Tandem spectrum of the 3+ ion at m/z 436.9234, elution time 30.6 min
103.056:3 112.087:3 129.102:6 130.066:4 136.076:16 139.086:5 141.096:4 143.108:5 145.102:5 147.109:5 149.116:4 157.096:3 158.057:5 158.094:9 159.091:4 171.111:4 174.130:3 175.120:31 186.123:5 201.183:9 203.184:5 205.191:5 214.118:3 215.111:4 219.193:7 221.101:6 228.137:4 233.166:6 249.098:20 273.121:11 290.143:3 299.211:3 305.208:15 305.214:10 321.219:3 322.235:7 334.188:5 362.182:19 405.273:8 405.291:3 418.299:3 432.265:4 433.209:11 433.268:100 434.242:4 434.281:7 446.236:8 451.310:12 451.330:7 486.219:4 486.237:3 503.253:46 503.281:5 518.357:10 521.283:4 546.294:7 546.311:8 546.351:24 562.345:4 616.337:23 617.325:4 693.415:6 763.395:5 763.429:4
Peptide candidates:
  (+304.21)-QIFLGGVDR, probability 99%
Modified residues: an iTRAQ 8-plex tag on the N-terminus | Theoretical neutral mass: 1307.7504 Da | Intensity explained: 53% | Bonds covered: 7 of 8 | Species: Felis catus | Observed mass: 1307.748 Da | Stretches of unproven order: G6-V7
Fragment annotation: 175.120: y1+ +R | 290.143: y2+ +D | 446.236: y4+ +GV | 503.253: y5+ +G | 616.337: y6+ +L | 763.395: y7+ +F | 433.268: b1+ +(+304.21)-Q | 546.351: b2+ +I | 693.415: b3+ +F | 158.094: y1-NH3+ | 273.121: y2-NH3+ | 405.273: a1+ | 518.357: a2+ | 129.102: int(GV-CO) | 157.096: int(GV) | 171.111: int(LG) | 214.118: int(GGV) | 112.087: imm. R-NH3 | 305.208: tag ion

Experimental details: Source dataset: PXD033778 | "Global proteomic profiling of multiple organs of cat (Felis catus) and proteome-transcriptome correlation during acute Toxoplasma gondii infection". The biological material was derived from Felis catus. Tissue lysed in urea/thiourea, trypsin digestion, 8-plex iTRAQ labelling, SCX into 20 fractions, nanoLC on C18, TripleTOF 5600 data-dependent acquisition. Experimental condition: time: 7 days post-infection. Digestion was done with trypsin. Measurements were performed with TripleTOF 5600 as the instrument.